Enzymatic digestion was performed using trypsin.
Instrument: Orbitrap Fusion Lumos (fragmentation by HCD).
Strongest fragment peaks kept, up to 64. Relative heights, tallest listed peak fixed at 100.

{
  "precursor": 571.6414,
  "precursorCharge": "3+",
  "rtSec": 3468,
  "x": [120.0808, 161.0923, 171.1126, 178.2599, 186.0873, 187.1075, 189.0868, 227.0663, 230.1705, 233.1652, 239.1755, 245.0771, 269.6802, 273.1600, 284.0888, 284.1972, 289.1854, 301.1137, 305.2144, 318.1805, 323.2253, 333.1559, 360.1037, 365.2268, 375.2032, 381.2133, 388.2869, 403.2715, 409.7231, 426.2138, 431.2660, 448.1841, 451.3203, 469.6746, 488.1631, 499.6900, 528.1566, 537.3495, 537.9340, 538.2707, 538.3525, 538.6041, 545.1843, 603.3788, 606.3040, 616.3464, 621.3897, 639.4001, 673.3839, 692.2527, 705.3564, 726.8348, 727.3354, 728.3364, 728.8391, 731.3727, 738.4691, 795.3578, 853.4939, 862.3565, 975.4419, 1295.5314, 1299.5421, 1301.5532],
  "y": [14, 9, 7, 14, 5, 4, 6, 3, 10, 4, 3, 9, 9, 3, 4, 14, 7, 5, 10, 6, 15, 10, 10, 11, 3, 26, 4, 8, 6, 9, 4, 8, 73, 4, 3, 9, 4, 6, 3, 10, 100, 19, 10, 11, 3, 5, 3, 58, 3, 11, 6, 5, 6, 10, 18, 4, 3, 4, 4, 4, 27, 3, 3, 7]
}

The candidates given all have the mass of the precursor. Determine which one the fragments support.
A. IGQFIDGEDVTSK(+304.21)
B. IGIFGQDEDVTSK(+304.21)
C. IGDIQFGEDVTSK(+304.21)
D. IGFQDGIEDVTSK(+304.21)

Choice B (IGIFGQDEDVTSK(+304.21)). b and y ion matches: 9 for A, 12 for B, 9 for C and 10 for D.

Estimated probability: 0.99
Peaks accounted for:
120.0808,imm F
161.0923,TS-CO internal
171.1126,b2
186.0873,GQ internal
189.0868,TS internal
227.0663,DE-H2O internal
245.0771,DE internal
269.6802,y2^2
284.1972,b3
301.1137,GQD internal
305.2144,intact tag
318.1805,GIF internal
333.1559,FGQ internal
360.1037,DED internal
375.2032,GIFG internal
403.2715,a4
431.2660,b4
448.1841,FGQD internal
451.3203,y1
488.1631,QDED internal
538.3525,y2
616.3464,b6
621.3897,y3-H2O
639.4001,y3
731.3727,b7
738.4691,y4
853.4939,y5
975.4419,b9